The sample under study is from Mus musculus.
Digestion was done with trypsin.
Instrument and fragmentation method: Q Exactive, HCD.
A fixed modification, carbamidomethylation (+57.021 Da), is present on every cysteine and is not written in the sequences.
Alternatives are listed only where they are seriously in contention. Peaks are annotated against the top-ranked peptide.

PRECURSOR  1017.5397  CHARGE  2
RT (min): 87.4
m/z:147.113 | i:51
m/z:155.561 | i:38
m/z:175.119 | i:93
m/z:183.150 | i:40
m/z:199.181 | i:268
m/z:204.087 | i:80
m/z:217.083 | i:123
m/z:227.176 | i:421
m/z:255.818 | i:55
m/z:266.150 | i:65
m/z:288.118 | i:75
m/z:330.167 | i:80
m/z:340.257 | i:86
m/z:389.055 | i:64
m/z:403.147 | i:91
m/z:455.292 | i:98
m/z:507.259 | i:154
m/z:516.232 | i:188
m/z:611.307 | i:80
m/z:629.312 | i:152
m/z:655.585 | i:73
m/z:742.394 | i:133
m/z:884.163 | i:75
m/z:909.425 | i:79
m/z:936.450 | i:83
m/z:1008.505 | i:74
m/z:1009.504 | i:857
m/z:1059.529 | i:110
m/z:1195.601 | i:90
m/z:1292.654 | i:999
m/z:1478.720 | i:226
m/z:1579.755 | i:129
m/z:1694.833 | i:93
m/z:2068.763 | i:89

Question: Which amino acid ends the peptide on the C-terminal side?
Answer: Lysine, K.

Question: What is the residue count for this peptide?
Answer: Residues: 18.

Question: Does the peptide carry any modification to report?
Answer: No, there is none to report.

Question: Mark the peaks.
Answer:
y1 +K: 147.11
y4 +SCL: 507.26
y8: 1009.50
y10 +SV: 1195.60
y11 +P: 1292.65
y13 +GE: 1478.72
y14 +T: 1579.76
b2 +IL: 227.18
b3 +I: 340.26
b4 +D: 455.29
b7 +TGE: 742.39
a2: 199.18
p-H2O(2+): 1008.51
internal DT: 217.08
internal TGE: 288.12
internal IDT: 330.17
internal DTGE: 403.15

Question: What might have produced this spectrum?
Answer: ILIDTGEPSVPEYISCLK
Match probability: 99%

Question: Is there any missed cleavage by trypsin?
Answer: No, none.

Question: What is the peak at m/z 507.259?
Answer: m/z 507.259 is identified as y4, representing the last 4 residues (SCLK), charge 1+.

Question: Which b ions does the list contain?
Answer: b2, b3, b4 and b7.